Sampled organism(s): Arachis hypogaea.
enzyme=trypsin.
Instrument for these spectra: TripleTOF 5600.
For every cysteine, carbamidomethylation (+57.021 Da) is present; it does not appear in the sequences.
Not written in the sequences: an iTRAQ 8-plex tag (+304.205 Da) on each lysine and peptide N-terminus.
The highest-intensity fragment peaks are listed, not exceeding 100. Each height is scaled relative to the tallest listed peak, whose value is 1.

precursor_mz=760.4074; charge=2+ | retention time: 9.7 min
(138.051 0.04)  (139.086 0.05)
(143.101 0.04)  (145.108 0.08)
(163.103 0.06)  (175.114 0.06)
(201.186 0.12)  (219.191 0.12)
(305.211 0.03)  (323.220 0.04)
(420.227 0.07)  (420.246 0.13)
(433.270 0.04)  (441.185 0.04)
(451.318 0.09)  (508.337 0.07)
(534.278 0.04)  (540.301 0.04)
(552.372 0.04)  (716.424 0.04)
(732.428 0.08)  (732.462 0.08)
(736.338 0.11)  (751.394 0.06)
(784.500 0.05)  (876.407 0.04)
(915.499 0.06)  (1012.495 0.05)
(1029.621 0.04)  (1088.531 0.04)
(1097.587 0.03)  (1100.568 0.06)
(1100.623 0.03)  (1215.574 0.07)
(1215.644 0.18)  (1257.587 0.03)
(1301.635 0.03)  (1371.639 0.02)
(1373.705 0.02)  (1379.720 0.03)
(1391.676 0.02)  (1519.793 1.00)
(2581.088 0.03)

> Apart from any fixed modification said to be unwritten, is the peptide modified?
No reportable modification.

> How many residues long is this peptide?
The peptide is 9 residues long.

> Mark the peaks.
ion	m/z
b1	420.246
b5	736.338
y1	451.318
y2	508.337
y8	1100.568
y4	784.500
b7	1012.495
b3	534.278
intact tag	305.211

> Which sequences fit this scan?
DGGSDYLGK
Confidence: confident

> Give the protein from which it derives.
phosphopyruvate hydratase (Ahy_B05g074162, A0A444YY24), residues 53 to 61; the same sequence is also encoded elsewhere (other genes: 3).

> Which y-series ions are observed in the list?
y1, y2, y4 and y8.

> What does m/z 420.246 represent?
The m/z 420.246 peak is b1, meaning the first residue (D), charge 1+.